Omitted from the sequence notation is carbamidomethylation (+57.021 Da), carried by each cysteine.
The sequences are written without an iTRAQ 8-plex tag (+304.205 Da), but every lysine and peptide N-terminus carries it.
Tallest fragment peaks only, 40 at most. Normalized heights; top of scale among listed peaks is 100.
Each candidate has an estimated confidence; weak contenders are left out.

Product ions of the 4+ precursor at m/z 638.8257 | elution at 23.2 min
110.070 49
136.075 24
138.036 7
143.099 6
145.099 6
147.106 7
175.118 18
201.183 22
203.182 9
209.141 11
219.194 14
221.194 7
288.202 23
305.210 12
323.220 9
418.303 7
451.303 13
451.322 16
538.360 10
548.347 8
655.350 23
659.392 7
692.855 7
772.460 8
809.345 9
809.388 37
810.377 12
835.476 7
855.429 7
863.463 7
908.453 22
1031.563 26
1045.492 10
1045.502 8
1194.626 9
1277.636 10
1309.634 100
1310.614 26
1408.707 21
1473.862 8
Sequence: RIECPAYDVVHVGN(+0.98)GYEIR (85%)
PTMs: deamidation on N14
Chemical formula: C105[13C]7H174N31[15N]O34S
Calculated mass: 2551.2796 Da
Precursor mass error: -2.3 ppm
Bond coverage: 10 of 18
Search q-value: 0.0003
Measured neutral mass: 2551.274 Da
Fragment matches:
b8	1309.634
imm. H	110.070
y7	809.388
b6	1031.563
imm. Y	136.075
y2	288.202
y8	908.453
b9	1408.707
y1	175.118
tag ion	305.210
b7	1194.626
y9	1045.502
a4	835.476
b4	863.463

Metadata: Biological source: Arachis hypogaea. Conditions of this sample: run type: fraction series; material: shell; extract: high-pH reversed-phase peptide fraction; itraq channels: mixed treatment conditions. Protein digestion was performed with trypsin. MS instrument: TripleTOF 5600.